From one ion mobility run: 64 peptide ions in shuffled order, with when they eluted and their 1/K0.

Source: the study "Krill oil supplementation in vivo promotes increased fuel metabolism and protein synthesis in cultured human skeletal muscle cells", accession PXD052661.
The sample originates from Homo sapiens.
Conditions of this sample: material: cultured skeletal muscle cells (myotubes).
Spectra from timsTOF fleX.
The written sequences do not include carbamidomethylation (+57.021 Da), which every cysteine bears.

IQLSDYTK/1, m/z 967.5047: 18.6 min, 1/K0 1.268
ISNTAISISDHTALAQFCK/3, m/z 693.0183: 30.2 min, 1/K0 0.866
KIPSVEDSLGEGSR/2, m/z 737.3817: 18.2 min, 1/K0 0.917
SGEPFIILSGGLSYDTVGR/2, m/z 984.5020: 48.0 min, 1/K0 1.049
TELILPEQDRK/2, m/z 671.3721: 17.6 min, 1/K0 0.892
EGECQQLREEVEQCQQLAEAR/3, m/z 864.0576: 25.2 min, 1/K0 0.869
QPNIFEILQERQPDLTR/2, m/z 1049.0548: 48.8 min, 1/K0 1.098
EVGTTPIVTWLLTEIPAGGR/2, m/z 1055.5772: 60.7 min, 1/K0 1.077
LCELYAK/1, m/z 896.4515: 13.1 min, 1/K0 1.262
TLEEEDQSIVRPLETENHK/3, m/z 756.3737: 21.8 min, 1/K0 0.870
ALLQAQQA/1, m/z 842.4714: 18.0 min, 1/K0 1.220
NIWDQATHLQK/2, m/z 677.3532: 15.9 min, 1/K0 0.903
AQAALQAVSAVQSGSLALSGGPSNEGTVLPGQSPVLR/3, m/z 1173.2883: 46.1 min, 1/K0 1.072
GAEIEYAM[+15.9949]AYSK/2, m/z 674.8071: 17.9 min, 1/K0 0.878
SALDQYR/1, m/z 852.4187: 11.6 min, 1/K0 1.215
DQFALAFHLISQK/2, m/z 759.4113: 41.7 min, 1/K0 0.955
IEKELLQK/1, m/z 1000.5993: 13.6 min, 1/K0 1.273
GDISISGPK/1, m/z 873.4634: 14.1 min, 1/K0 1.238
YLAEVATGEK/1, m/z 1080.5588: 14.8 min, 1/K0 1.275
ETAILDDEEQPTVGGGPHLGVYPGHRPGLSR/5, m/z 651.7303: 26.4 min, 1/K0 0.866
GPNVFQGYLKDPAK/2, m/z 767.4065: 25.1 min, 1/K0 0.964
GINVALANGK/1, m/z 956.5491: 17.4 min, 1/K0 1.270
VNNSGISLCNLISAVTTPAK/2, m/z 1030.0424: 52.9 min, 1/K0 1.113
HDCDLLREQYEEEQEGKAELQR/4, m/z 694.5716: 20.5 min, 1/K0 0.870
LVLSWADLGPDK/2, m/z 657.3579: 40.3 min, 1/K0 0.878
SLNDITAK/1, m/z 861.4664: 12.0 min, 1/K0 1.229
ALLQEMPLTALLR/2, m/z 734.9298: 54.3 min, 1/K0 0.932
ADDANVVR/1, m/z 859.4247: 7.8 min, 1/K0 1.207
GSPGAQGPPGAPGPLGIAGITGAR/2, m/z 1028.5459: 34.6 min, 1/K0 1.061
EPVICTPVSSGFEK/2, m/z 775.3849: 27.8 min, 1/K0 0.941
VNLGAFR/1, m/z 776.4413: 19.9 min, 1/K0 1.143
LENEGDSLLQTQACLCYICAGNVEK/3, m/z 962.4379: 39.6 min, 1/K0 0.950
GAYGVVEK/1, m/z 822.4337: 9.9 min, 1/K0 1.143
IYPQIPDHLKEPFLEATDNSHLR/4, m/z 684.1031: 33.4 min, 1/K0 0.875
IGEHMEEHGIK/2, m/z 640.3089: 8.5 min, 1/K0 0.868
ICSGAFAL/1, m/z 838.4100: 33.4 min, 1/K0 1.196
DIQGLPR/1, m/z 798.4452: 16.8 min, 1/K0 1.179
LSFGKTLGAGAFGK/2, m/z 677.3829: 28.9 min, 1/K0 0.931
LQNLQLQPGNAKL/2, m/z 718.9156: 27.6 min, 1/K0 0.933
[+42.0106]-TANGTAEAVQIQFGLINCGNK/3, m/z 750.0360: 47.1 min, 1/K0 0.897
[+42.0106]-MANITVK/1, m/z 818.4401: 23.8 min, 1/K0 1.198
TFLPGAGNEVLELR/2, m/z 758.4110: 38.6 min, 1/K0 0.925
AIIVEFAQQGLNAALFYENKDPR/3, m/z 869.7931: 50.8 min, 1/K0 1.009
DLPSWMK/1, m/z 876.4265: 29.2 min, 1/K0 1.245
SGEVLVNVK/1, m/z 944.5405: 16.7 min, 1/K0 1.272
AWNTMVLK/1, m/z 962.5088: 25.3 min, 1/K0 1.270
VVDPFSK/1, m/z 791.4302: 18.5 min, 1/K0 1.177
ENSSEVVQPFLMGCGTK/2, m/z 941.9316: 32.9 min, 1/K0 1.014
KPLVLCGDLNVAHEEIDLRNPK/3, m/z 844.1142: 28.7 min, 1/K0 0.979
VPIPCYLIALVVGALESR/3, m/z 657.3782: 65.6 min, 1/K0 0.866
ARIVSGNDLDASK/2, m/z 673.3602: 17.7 min, 1/K0 0.884
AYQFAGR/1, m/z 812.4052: 11.2 min, 1/K0 1.194
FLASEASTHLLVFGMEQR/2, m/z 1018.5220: 41.3 min, 1/K0 1.061
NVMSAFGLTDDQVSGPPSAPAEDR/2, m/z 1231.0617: 37.4 min, 1/K0 1.147
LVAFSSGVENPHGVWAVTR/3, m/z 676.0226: 31.6 min, 1/K0 0.892
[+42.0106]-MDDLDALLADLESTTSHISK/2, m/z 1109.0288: 65.2 min, 1/K0 1.186
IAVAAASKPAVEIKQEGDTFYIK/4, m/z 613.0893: 28.3 min, 1/K0 0.874
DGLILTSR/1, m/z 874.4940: 22.2 min, 1/K0 1.246
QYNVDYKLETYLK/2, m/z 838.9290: 28.5 min, 1/K0 1.033
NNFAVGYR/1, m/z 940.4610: 15.2 min, 1/K0 1.265
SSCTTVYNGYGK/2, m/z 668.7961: 11.5 min, 1/K0 0.868
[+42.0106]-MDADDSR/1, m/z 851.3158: 10.4 min, 1/K0 1.199
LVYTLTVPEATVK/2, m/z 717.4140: 33.2 min, 1/K0 0.974
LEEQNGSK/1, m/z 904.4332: 9.9 min, 1/K0 1.236